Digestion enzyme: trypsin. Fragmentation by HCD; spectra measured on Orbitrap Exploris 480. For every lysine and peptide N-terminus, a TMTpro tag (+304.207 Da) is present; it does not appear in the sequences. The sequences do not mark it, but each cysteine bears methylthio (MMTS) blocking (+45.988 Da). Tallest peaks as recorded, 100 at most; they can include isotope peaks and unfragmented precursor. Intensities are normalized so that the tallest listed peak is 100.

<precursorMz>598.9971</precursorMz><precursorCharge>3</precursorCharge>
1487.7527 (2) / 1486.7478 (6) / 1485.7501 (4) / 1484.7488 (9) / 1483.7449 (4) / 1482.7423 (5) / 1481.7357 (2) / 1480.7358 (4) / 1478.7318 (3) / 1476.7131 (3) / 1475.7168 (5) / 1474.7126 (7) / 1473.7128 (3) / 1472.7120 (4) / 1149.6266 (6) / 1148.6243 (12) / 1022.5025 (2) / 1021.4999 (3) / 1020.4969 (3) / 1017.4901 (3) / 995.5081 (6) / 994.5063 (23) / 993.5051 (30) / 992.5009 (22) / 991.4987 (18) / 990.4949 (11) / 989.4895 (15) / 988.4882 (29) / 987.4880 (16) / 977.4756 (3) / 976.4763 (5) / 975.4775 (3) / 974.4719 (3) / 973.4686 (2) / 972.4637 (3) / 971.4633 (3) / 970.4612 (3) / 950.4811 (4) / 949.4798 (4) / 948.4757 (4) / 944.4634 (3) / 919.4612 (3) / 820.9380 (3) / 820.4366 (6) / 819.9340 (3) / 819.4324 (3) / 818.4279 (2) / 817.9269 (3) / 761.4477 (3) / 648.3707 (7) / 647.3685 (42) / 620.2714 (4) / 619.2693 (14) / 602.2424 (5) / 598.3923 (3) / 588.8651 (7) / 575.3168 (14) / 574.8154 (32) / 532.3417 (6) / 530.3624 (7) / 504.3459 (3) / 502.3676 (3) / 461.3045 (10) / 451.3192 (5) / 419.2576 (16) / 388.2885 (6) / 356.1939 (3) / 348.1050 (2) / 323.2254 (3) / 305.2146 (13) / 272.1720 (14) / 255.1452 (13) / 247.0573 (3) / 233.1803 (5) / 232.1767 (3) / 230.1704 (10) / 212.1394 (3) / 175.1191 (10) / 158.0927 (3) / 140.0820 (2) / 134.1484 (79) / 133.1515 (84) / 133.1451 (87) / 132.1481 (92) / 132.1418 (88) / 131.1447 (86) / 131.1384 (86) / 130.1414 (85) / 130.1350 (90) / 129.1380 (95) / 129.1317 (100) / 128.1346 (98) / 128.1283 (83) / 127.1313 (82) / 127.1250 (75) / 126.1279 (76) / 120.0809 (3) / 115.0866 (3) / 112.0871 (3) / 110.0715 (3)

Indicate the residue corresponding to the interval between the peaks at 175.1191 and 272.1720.
Taking the difference yields 97.0529, in agreement with proline (P), residue mass 97.0528.

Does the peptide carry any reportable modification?
The answer is no.

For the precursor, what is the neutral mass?
M = (m/z − 1.00728) × 3 = 1793.969 Da.

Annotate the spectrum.
y1 +R = 175.1191; y2 +P = 272.1720; y5 +PCT = 619.2693; y7 +PK = 1148.6243; y7 2+ = 574.8154; b1 +N = 419.2576; b2 +I = 532.3417; b3 +D = 647.3685; b5 2+ +PK = 588.8651; y1-NH3 = 158.0927; y2-NH3 = 255.1452; y3-NH3 = 356.1939; y5-NH3 = 602.2424; a2 = 504.3459; int(PCT) = 348.1050; imm. R-NH3 = 112.0871; tag ion = 305.2146; reporter = 126.1279; reporter = 127.1250; reporter = 127.1313; reporter = 128.1283; reporter = 128.1346; reporter = 129.1317; reporter = 129.1380; reporter = 130.1350; reporter = 130.1414; reporter = 131.1384; reporter = 131.1447; reporter = 132.1418; reporter = 132.1481; reporter = 133.1451; reporter = 133.1515; reporter = 134.1484; y7 2+ isotope = 575.3168; y5 isotope = 620.2714; b3 isotope = 648.3707; y7 isotope = 1149.6266

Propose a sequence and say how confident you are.
NIDPKPCTPR (prob. 0.99)

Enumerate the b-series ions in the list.
b1, b2, b3 and b5.